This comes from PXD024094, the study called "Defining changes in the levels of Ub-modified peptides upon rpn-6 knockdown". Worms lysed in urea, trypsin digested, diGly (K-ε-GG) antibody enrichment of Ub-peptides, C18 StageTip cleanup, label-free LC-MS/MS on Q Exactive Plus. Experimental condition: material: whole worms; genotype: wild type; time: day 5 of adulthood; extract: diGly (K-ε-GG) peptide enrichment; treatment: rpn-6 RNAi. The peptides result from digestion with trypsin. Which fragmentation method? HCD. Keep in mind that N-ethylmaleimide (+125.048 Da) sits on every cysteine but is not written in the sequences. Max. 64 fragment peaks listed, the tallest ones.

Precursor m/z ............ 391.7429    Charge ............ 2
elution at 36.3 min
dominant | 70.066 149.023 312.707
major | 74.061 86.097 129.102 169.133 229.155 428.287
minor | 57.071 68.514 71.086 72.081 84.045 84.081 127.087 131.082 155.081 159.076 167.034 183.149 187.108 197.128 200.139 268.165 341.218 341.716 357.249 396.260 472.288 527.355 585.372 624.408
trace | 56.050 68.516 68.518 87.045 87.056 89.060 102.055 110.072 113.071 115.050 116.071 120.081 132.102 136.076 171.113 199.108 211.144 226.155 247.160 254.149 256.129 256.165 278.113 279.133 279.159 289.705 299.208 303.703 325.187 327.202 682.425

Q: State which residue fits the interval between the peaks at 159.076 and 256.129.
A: gap=97.053; residue=proline (P); residue mass=97.053

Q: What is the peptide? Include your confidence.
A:
  TGPVAKPL [confident, 99%]

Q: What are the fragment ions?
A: 70.066 [imm(P)], 72.081 [imm(V)], 74.061 [a1], 84.081 [imm(K-NH3)], 86.097 [imm(L/I)], 127.087 [GP-CO internal], 131.082 [a2], 132.102 [y1], 155.081 [GP internal], 159.076 [b2], 169.133 [PV-CO internal], 171.113 [VA internal], 197.128 [PV internal], 200.139 [AK internal], 211.144 [y2-H2O], 226.155 [KP internal], 229.155 [y2], 254.149 [GPV internal], 256.129 [b3], 268.165 [PVA internal], 299.208 [VAK internal], 312.707 [y6^2], 325.187 [GPVA internal], 341.218 [y7^2], 357.249 [y3], 396.260 [PVAK internal], 428.287 [y4], 527.355 [y5], 624.408 [y6]